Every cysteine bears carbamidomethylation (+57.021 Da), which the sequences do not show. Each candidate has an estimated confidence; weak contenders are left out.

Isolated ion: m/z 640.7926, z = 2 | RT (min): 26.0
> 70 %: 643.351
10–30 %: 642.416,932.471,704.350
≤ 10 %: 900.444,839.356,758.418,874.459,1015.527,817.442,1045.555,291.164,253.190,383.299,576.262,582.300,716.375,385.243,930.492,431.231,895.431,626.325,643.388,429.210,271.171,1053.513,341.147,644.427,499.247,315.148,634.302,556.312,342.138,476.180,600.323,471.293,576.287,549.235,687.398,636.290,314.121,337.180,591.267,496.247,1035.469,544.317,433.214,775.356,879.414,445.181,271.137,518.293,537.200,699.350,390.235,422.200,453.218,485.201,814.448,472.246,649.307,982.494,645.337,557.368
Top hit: STCDLADQVSGK
Posterior probability: 90%
Chemical formula: C50H85N15O22S; Calculated monoisotopic mass: 1279.5714 Da; Explained intensity: 11%; Bond coverage: 6 of 11
Peak annotations:
ion	m/z
y3	291.164
y4	390.235
y5	518.293
y7	704.350
y8	817.442
y9	932.471

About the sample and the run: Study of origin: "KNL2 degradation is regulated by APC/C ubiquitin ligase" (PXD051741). The sample was prepared from Arabidopsis thaliana. Sample conditions: extract: IgG bead affinity purification, in-gel tryptic digest. Digested with trypsin. Which instrument? maXis.